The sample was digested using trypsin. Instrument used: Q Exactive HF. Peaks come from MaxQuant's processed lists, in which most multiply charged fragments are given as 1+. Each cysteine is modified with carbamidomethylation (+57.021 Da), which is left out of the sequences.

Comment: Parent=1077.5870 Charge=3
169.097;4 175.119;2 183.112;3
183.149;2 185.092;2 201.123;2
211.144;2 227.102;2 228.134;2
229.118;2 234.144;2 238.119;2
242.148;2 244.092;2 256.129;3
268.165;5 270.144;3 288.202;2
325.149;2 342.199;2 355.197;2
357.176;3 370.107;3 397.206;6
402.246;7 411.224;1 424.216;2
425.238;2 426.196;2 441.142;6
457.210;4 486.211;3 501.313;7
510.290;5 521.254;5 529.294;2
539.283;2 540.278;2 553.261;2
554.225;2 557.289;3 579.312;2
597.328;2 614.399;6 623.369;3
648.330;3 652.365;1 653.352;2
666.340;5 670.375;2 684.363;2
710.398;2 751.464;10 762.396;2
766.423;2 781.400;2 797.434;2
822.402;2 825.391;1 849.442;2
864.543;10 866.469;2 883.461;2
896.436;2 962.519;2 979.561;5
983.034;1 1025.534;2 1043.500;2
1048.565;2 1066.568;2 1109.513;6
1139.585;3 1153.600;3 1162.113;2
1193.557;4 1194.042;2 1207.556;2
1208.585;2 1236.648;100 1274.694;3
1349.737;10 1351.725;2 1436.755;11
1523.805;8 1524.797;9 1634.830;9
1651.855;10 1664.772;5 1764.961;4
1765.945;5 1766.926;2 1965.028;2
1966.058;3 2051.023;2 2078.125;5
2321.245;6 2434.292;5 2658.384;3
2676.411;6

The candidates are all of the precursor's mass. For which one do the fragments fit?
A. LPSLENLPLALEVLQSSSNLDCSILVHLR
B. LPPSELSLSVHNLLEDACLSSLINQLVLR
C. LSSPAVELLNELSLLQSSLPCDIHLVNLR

C, LSSPAVELLNELSLLQSSLPCDIHLVNLR.

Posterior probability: 99%
Fragment matches:
169.097: int. PA
175.119: y1
183.112: b2-H2O
183.149: int. LP-CO
185.092: int. SP
201.123: b2
211.144: int. LP
228.134: int. LN
229.118: int. VE
238.119: int. SPA-H2O
242.148: int. LQ
244.092: int. NE
256.129: int. SPA
268.165: int. PAV
270.144: b3-H2O
288.202: y2
342.199: int. VEL
355.197: int. SPAV
357.176: int. LNE
397.206: int. PAVE
402.246: y3
501.313: y4
510.290: int. PAVEL
614.399: y5
666.340: b7-H2O
684.363: b7
751.464: y6
762.396: y13++
797.434: b8
864.543: y7
979.561: y8
983.034: y17++
1139.585: y9
1153.600: b11
1236.648: y10
1349.737: y11
1436.755: y12
1523.805: y13
1524.797: y13 M+1
1634.830: y14-NH3
1651.855: y14
1764.961: y15
1965.028: y17
2078.125: y18
2321.245: y20
2434.292: y21
2658.384: y23-H2O
2676.411: y23